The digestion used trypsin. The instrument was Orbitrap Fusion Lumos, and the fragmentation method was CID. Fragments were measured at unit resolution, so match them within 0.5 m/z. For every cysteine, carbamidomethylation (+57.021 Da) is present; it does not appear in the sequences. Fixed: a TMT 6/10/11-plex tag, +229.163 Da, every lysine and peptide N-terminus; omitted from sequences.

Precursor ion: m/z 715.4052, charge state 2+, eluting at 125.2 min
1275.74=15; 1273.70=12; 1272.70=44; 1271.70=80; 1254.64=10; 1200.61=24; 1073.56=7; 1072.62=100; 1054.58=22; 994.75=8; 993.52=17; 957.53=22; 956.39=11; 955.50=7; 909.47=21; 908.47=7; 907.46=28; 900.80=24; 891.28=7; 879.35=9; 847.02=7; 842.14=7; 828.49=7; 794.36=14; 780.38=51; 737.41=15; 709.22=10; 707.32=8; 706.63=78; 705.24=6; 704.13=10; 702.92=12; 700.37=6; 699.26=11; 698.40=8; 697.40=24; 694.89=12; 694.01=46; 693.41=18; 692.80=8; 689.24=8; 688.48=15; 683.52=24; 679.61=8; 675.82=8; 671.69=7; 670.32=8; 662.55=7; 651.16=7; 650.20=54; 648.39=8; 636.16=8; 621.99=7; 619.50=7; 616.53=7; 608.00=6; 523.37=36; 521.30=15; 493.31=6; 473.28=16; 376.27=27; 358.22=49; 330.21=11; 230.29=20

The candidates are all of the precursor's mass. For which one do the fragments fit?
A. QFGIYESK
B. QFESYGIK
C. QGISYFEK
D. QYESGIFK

The peptide is QYESGIFK (D). Tally of matched b and y ions: 5 for A, 5 for B, 4 for C and 14 for D.

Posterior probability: 0.99
Assignments: 330.21 -> a1, 358.22 -> b1, 376.27 -> y1, 493.31 -> a2, 521.30 -> b2, 523.37 -> y2, 619.50 -> y3-NH3, 650.20 -> b3, 651.16 -> b3 iso1, 693.41 -> y4, 706.63 -> parent-H2O++, 737.41 -> b4, 780.38 -> y5, 794.36 -> b5, 907.46 -> b6, 908.47 -> b6 iso1, 909.47 -> y6, 1054.58 -> b7 or y7-H2O, 1072.62 -> y7, 1073.56 -> y7 iso1